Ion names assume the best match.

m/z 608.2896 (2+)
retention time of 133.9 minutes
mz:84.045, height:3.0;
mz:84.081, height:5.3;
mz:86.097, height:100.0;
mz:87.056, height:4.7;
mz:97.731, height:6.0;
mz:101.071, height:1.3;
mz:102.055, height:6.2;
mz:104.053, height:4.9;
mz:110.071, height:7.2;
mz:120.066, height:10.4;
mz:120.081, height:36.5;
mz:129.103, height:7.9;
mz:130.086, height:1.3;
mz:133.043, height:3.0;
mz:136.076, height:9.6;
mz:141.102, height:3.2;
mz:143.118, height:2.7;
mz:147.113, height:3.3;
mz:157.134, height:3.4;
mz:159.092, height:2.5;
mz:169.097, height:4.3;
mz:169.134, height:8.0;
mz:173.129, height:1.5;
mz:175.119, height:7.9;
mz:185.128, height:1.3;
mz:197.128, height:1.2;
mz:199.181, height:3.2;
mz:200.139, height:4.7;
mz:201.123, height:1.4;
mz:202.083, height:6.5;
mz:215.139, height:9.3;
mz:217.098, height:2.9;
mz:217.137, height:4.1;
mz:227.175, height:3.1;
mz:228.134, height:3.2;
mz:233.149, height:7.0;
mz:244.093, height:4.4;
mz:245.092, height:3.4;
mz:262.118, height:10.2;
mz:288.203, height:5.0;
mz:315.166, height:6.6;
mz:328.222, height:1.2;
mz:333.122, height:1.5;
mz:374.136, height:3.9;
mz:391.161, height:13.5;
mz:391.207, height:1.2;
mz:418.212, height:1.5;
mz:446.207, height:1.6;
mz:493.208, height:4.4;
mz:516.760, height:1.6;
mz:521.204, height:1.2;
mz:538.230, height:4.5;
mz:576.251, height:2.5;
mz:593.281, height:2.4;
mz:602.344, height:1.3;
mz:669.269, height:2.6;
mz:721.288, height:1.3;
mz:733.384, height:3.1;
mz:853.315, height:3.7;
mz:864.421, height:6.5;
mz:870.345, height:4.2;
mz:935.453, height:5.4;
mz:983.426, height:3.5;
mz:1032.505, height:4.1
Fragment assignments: immonium E-18 84.045, immonium L/I 86.097, immonium N 87.056, y1-18 102.055, immonium M 104.053, y1 120.066, immonium F 120.081, internal-IL-28 199.181, internal-NI-28 200.139, internal-SN 202.083, y2-18 215.139, internal-IL 227.175, internal-NI 228.134, y2 233.149, internal-NE 244.093, b2-17 245.092, b2 262.118, internal-SNI 315.166, y3-18 328.222, internal-MSN 333.122, b3-17 374.136, b3 391.161, internal-MSNI 446.207, b4-17 521.204, b4 538.230, b5 669.269, b7-17 853.315, b7 870.345, b8 983.426
Proposed peptides:
1) FNEFMSNILT	almost certain, 99%
Precursor error: +0.4 ppm
Bond coverage: 7 of 9
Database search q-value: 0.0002
Protein: Phosphatidylinositol 5-phosphate 4-kinase type-2 beta (Pip4k2b, Q80XI4)
Location: 407-416
Taxon: Mus musculus
Precursor neutral mass: 1214.565 Da
Looks chimeric with: ALPAMMQWIR [z=2] - y1 175.119, b2 185.128, y2 288.203, y4 602.344, y5 733.384, y6 864.421, y7 935.453, y8 1032.505

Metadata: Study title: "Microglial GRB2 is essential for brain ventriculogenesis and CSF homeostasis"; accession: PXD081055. The material is from Mus musculus. Sample conditions: material: whole brain; genotype: wild type (Grb2 fl/fl control). The digest was prepared with trypsin. Fragment spectra were generated by HCD and measured on Q Exactive Plus.